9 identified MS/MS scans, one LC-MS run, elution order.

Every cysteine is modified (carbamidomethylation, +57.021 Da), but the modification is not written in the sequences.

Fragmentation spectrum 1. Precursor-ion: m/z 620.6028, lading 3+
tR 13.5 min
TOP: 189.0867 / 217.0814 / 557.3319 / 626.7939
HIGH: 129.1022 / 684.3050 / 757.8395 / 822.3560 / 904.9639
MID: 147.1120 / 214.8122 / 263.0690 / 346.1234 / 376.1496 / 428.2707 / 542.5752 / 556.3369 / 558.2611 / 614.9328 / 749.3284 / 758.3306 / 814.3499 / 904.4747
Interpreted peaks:
189.0867  a2
217.0814  b2
346.1234  b3
428.2707  y3
558.2611  y9 2+
626.7939  y10 2+
684.3050  y11 2+
749.3284  y12-NH3 2+
757.8395  y12 2+
822.3560  y13 2+
Candidate: SEEFDHENNSQDRPR (fairly high)

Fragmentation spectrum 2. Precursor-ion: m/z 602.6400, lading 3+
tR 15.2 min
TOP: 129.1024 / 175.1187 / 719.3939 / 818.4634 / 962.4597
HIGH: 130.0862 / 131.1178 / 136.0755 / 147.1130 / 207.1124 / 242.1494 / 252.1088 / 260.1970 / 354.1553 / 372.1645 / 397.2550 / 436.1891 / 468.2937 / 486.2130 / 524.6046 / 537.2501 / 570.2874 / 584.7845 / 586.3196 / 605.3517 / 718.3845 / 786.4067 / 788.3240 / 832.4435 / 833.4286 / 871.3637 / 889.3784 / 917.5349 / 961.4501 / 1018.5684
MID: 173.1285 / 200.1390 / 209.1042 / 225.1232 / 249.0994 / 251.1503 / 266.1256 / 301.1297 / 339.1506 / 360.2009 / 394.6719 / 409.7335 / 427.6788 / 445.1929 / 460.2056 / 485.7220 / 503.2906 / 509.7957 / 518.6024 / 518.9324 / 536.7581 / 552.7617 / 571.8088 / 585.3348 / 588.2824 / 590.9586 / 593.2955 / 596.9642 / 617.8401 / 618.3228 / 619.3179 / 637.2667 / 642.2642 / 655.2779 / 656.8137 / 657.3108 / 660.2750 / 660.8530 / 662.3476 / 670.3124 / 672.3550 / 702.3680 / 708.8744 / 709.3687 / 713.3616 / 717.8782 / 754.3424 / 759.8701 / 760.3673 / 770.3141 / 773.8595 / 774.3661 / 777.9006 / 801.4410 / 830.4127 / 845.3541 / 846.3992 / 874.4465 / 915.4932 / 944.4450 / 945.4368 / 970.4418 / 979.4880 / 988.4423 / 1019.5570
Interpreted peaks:
129.1024  y1-H2O
130.0862  y1-NH3
136.0755  Y immonium
147.1130  y1
207.1124  a2
209.1042  internal HA
251.1503  internal HL
252.1088  internal HN
260.1970  y2
301.1297  internal YH
354.1553  b3-H2O
360.2009  y6 2+
372.1645  b3
394.6719  b7 2+
397.2550  y3
409.7335  y7 2+
436.1891  b8-H2O 2+
445.1929  b8 2+
460.2056  internal NHAH
468.2937  y4
485.7220  b9-H2O 2+
486.2130  b4
509.7957  y9 2+
524.6046  y14 3+
596.9642  parent-NH3 3+
605.3517  y5
642.2642  b6-H2O
660.2750  b6
660.8530  y12 2+
702.3680  y6-NH3
708.8744  y13-H2O 2+
709.3687  y13-NH3 2+
717.8782  y13 2+
719.3939  y6
770.3141  b7-H2O
773.8595  b14 2+
774.3661  b14 2+ isotope
777.9006  y14-NH3 2+
786.4067  y14 2+
788.3240  b7
801.4410  y7-NH3
818.4634  y7
830.4127  b15 2+
871.3637  b8-H2O
889.3784  b8
917.5349  y8
970.4418  b9-H2O
988.4423  b9
1018.5684  y9
Candidate: AYHNSSQTVVNHAHLK (high)

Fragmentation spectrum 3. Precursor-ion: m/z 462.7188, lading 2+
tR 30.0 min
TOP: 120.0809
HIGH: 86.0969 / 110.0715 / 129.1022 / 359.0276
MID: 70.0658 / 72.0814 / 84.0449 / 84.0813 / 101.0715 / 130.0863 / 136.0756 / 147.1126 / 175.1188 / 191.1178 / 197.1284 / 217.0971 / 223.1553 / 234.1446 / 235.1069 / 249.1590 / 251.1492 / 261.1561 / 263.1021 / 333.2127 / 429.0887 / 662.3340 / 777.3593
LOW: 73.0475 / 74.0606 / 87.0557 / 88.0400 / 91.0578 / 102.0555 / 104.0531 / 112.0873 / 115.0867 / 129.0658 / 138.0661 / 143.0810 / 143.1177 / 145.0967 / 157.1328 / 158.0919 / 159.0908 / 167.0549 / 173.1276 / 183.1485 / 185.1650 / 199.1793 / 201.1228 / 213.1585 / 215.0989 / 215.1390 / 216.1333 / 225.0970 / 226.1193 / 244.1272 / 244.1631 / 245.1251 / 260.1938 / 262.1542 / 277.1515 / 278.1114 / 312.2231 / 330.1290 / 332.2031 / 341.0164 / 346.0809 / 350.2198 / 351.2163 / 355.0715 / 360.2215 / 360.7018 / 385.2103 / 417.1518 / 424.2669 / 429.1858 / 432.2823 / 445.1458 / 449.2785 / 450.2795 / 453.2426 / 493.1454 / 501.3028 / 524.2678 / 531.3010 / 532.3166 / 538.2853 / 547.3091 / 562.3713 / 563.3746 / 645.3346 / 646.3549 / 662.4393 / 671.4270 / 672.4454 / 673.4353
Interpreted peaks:
72.0814  V immonium
84.0813  K-NH3 immonium
88.0400  D immonium
120.0809  F immonium
129.1022  y1-H2O
130.0863  y1-NH3
147.1126  y1
216.1333  y2-H2O
234.1446  y2
235.1069  a2
263.1021  b2
330.1290  internal DDV
333.2127  y3
432.2823  y4
547.3091  y5
662.3340  y6
777.3593  y7
Candidate: FDDDVVSK (high)

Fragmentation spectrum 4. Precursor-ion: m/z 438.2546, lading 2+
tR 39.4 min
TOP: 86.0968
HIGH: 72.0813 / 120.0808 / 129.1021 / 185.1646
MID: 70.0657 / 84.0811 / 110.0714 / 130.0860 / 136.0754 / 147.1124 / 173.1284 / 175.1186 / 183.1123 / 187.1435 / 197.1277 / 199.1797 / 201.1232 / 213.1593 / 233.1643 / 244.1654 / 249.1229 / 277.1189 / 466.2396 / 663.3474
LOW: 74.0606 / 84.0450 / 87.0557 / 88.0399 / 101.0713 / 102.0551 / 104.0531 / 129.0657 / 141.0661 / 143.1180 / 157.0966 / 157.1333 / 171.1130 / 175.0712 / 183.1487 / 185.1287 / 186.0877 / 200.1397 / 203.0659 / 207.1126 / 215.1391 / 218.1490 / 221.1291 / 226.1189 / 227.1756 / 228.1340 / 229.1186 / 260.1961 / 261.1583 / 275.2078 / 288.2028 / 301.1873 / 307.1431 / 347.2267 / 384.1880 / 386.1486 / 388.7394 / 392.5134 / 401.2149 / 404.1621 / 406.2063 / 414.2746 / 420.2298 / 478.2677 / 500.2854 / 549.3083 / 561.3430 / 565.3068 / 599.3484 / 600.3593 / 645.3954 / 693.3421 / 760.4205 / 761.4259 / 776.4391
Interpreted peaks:
72.0813  V immonium
84.0811  K-NH3 immonium
86.0968  L/I immonium
87.0557  N immonium
104.0531  M immonium
129.1021  y1-H2O
130.0860  y1-NH3
147.1124  y1
173.1284  internal SI-CO
183.1123  internal SI-H2O
185.1646  a2
186.0877  internal NA
200.1397  internal LN-CO
201.1232  internal SI
213.1593  b2
228.1340  internal LN
260.1961  y2
347.2267  y3
478.2677  y4
549.3083  y5
663.3474  y6
Candidate: VLNAMSIK (high)

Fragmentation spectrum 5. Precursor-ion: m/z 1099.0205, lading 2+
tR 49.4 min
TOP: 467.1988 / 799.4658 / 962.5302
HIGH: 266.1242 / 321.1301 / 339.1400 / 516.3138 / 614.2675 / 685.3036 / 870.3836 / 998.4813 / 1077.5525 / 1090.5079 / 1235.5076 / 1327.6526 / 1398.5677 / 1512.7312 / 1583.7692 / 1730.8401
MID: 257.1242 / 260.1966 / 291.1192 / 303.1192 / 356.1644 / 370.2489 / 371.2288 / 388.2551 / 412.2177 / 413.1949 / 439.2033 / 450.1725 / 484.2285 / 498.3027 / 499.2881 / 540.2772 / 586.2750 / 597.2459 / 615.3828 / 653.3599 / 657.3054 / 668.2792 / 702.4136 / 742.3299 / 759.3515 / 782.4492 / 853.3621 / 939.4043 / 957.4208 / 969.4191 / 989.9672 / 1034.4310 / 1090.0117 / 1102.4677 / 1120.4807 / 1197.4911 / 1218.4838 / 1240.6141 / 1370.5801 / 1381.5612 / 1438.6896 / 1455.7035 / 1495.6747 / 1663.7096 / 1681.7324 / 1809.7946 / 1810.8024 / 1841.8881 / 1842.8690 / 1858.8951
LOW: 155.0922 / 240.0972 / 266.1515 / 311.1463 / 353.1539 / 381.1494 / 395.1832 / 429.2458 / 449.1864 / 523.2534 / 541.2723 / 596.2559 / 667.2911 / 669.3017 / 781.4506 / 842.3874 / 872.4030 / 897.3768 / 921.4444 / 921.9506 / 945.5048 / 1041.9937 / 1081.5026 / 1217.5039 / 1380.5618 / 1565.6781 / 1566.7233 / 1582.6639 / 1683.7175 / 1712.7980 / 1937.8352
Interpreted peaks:
257.1242  internal QQ
260.1966  y2
266.1242  internal HQ
311.1463  a3
321.1301  b3-H2O
339.1400  b3
353.1539  internal SHQ
371.2288  y3-NH3
388.2551  y3
412.2177  internal PSVQ
413.1949  internal HQF
439.2033  a4
449.1864  b4-H2O
450.1725  b4-NH3
467.1988  b4
484.2285  internal HQFA
498.3027  y4-H2O
499.2881  y4-NH3
516.3138  y4
540.2772  internal PSVQQ
586.2750  a5
596.2559  b5-H2O
597.2459  b5-NH3
614.2675  b5
615.3828  y5
653.3599  internal PSVQQL
657.3054  a6
667.2911  b6-H2O
668.2792  b6-NH3
685.3036  b6
702.4136  y6
742.3299  b7
781.4506  y7-H2O
799.4658  y7
842.3874  a8
853.3621  b8-NH3
870.3836  b8
921.4444  y16-NH3 2+
921.9506  y16-NH3 2+ isotope
939.4043  b9-H2O
945.5048  y8-NH3
957.4208  b9
962.5302  y8
969.4191  b17 2+
989.9672  y17-NH3 2+
998.4813  y17 2+
1041.9937  y18 2+
1077.5525  y9
1090.0117  parent-H2O 2+
1090.5079  parent-NH3 2+
1102.4677  b10-H2O
1120.4807  b10
1217.5039  b11-H2O
1218.4838  b11-NH3
1235.5076  b11
1240.6141  y10
1327.6526  y11
1370.5801  a12
1380.5618  b12-H2O
1398.5677  b12
1438.6896  y12-NH3
1455.7035  y12
1512.7312  y13
1582.6639  b14
1583.7692  y14
1663.7096  b15-H2O
1681.7324  b15
1730.8401  y15
1809.7946  b16
1810.8024  b16 isotope
1858.8951  y16
1937.8352  b17
Candidate: NSHQFAGQSYDYPSVQQLK (high)

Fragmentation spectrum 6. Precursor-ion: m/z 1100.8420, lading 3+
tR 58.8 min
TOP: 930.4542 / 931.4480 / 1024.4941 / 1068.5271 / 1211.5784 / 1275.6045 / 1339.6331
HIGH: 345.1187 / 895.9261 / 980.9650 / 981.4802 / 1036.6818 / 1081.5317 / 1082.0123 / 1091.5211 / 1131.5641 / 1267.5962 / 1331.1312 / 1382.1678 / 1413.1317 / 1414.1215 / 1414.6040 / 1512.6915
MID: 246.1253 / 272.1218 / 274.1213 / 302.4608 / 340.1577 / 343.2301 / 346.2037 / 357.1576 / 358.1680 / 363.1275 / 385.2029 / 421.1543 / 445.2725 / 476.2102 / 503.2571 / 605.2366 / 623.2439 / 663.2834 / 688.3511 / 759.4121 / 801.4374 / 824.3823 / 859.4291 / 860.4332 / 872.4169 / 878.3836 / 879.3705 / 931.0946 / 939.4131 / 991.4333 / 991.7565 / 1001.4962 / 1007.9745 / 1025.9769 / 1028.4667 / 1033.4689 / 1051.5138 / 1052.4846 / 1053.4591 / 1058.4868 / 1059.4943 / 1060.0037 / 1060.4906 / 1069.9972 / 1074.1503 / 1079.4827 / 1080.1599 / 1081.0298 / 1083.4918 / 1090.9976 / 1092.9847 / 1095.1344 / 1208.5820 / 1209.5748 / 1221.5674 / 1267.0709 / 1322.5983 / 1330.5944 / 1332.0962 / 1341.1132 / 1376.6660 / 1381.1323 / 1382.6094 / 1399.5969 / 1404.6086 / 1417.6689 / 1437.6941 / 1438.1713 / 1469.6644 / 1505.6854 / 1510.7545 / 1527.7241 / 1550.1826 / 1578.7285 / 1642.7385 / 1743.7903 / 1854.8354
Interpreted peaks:
246.1253  internal CL-CO
274.1213  internal CL
343.2301  y3
345.1187  b3-H2O
357.1576  internal CPV
363.1275  b3
421.1543  internal CLM[Oxidation]
476.2102  b4
503.2571  y4
605.2366  b5-H2O
623.2439  b5
663.2834  y5
879.3705  b7
895.9261  y15 2+
930.4542  y8
931.4480  y16 2+
980.9650  y17 2+
1024.4941  y18 2+
1033.4689  y26 3+
1058.4868  y9
1059.4943  y9 isotope
1081.0298  y19 2+
1081.5317  y19 2+ isotope
1131.5641  y20 2+
1211.5784  y21 2+
1221.5674  y10
1267.0709  y22-NH3 2+
1275.6045  y22 2+
1331.1312  y23-NH3 2+
1339.6331  y23 2+
1399.5969  b24 2+
1404.6086  y24-NH3 2+
1413.1317  y24 2+
1417.6689  y12
1437.6941  y25-CH4SO 2+
1469.6644  y25 2+
Candidate: TTCLM[Oxidation]QQCTLSVAGCRPVYQPGICCPVK (high)

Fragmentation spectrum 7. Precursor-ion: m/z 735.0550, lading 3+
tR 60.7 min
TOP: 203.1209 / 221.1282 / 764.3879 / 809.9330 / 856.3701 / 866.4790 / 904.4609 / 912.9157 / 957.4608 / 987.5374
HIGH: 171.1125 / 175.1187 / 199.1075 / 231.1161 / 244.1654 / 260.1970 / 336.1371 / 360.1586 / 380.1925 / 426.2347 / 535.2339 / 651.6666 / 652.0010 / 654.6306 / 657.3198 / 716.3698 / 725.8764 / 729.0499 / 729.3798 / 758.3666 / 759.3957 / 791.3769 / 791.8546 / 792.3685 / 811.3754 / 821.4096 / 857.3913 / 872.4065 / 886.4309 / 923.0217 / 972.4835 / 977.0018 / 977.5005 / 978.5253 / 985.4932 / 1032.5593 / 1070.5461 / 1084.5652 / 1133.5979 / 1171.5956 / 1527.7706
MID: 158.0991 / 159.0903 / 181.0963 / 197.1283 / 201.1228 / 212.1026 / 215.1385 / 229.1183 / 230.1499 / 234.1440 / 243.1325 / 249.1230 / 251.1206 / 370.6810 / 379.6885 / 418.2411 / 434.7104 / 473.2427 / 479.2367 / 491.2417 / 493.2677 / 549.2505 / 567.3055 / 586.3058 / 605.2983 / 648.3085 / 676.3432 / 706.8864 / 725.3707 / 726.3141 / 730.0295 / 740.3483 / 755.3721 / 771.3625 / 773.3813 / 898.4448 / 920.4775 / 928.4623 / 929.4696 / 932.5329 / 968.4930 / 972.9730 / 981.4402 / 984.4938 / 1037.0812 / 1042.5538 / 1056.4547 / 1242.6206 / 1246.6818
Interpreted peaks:
201.1228  y4-NH3 2+
260.1970  y2
370.6810  b6-H2O 2+
379.6885  b6 2+
434.7104  b7-H2O 2+
479.2367  b8 2+
567.3055  y10 2+
586.3058  b10 2+
657.3198  b5
676.3432  y6
706.8864  b12 2+
729.0499  parent-H2O 3+
729.3798  parent-NH3 3+
740.3483  b6-H2O
758.3666  b6
773.3813  y7-H2O
791.3769  y7
886.4309  b7
904.4609  y8
928.4623  b16-NH3 2+
929.4696  a8
957.4608  b8
972.4835  b17 2+
1032.5593  y9
1042.5538  a9
1070.5461  b9
1133.5979  y10
1171.5956  b10
1246.6818  y11
Candidate: REEELTQALTKIDEESAIK (high)

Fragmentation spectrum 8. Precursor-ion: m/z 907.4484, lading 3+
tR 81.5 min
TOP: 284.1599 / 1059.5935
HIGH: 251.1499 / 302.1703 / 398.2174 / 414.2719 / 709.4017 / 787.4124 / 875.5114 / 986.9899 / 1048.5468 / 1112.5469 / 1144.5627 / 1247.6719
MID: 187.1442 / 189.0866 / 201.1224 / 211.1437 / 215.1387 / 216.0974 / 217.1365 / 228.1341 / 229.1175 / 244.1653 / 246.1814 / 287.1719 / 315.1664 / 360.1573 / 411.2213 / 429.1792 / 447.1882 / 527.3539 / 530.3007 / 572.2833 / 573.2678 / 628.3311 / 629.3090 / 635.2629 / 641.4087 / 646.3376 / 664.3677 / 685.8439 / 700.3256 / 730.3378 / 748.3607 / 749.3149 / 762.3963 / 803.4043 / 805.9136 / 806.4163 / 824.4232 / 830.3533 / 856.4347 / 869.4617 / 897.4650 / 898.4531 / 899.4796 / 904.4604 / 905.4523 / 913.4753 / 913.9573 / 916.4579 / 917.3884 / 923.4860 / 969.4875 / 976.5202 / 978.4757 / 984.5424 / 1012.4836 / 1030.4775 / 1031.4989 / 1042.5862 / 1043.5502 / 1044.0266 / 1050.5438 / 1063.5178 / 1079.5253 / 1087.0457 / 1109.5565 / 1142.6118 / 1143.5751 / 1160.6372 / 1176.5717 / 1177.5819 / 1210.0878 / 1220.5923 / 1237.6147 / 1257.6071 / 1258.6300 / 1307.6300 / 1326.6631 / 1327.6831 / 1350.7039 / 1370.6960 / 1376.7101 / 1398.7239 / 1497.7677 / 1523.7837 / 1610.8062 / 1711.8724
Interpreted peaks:
187.1442  internal TL-CO
189.0866  b2
201.1224  internal SL
211.1437  internal LP
215.1387  internal TL
216.0974  internal NT
228.1341  internal NL
246.1814  y2
284.1599  b3-H2O
302.1703  b3
360.1573  internal LMD
414.2719  y4
447.1882  internal LMDS
527.3539  y5
530.3007  y10 2+
635.2629  b6
730.3378  b7-H2O
748.3607  b7
762.3963  y14 2+
805.9136  y15 2+
806.4163  y15 2+ isotope
856.4347  y16 2+
875.5114  y8
904.4604  y17-H2O 2+
978.4757  y18-NH3 2+
986.9899  y18 2+
1059.5935  y10
1087.0457  y20 2+
1144.5627  y21 2+
1160.6372  y11
1210.0878  y22 2+
1247.6719  y12
1257.6071  y23-H2O 2+
1376.7101  y13
1523.7837  y14
1610.8062  y15
1711.8724  y16
Candidate: STLMDSLFNTSFESTPSPHNLPAVK (high)

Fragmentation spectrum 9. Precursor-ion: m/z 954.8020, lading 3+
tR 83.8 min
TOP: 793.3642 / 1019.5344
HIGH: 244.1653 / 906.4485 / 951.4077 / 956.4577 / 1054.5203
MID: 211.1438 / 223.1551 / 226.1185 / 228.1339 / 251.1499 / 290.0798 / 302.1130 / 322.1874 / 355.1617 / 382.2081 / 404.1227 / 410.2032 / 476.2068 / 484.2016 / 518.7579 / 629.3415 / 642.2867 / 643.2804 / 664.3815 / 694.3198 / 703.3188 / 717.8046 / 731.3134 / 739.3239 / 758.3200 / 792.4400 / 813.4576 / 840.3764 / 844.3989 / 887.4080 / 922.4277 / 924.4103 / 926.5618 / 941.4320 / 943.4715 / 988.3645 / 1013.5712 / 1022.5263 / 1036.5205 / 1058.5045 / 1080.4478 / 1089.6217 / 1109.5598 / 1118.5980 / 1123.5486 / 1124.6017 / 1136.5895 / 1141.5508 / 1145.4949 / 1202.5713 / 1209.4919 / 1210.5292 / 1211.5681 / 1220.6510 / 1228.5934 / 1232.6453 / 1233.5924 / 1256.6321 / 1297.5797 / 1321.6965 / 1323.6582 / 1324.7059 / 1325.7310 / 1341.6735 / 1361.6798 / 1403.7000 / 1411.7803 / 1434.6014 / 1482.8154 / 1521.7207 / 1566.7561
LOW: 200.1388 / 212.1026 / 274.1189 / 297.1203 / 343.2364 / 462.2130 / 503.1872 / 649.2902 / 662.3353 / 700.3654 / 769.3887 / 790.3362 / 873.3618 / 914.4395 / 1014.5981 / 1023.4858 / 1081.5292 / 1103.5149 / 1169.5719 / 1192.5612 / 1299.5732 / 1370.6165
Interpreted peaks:
211.1438  internal IP
212.1026  internal PN
223.1551  a2
226.1185  y3 2+
251.1499  b2
290.0798  internal CE
322.1874  y2
404.1227  internal CEN
462.2130  b8-H2O 2+
503.1872  internal CENV
518.7579  b9-H2O 2+
642.2867  b5
662.3353  b12-H2O 2+
793.3642  y6
906.4485  y7
922.4277  b16 2+
941.4320  b8
1019.5344  y8
1054.5203  b9
1118.5980  y9
1123.5486  b10-H2O
1141.5508  b10
1228.5934  b11
1232.6453  y10
1323.6582  b12-H2O
1341.6735  b12
1361.6798  y11
1521.7207  y12
Candidate: HIFEDPTTLSSICENVIIPNMEFR (high)

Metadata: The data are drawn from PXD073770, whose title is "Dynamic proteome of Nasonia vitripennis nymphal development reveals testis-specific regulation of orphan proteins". Sample species: Nasonia vitripennis. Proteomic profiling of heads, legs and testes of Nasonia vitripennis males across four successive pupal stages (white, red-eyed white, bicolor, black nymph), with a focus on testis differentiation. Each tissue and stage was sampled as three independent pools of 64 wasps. Proteins were cut into peptides with trypsin. Instrument: Q Exactive HF.